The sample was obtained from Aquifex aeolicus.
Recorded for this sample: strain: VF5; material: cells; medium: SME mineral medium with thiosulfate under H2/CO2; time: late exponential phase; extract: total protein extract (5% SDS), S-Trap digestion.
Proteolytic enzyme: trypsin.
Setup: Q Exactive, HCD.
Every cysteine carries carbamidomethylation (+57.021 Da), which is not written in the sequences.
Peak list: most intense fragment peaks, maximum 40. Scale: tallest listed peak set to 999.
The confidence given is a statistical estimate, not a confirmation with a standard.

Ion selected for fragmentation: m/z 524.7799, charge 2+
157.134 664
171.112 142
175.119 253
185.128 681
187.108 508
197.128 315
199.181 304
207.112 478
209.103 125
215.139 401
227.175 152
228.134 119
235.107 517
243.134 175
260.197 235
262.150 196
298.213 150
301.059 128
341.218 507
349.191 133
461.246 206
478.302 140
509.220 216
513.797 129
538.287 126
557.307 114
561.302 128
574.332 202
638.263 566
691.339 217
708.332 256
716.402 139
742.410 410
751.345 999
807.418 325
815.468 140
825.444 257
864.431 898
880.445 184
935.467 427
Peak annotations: 349.191 y3 +AMK, 509.220 y4 +C, 638.263 y5 +E, 751.345 y6 +L, 864.431 y7 +I, 935.467 y8 +A, 185.128 b2 +LA, 298.213 b3 +I, 157.134 a2
Proposed sequence: LAILECAMK
How sure: confident
Mods: only the fixed ones
Formula: C45H81N11O13S2
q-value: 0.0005
Species: Aquifex aeolicus
Measured neutral mass: 1047.545 Da
Stretches of unproven order: A7-K9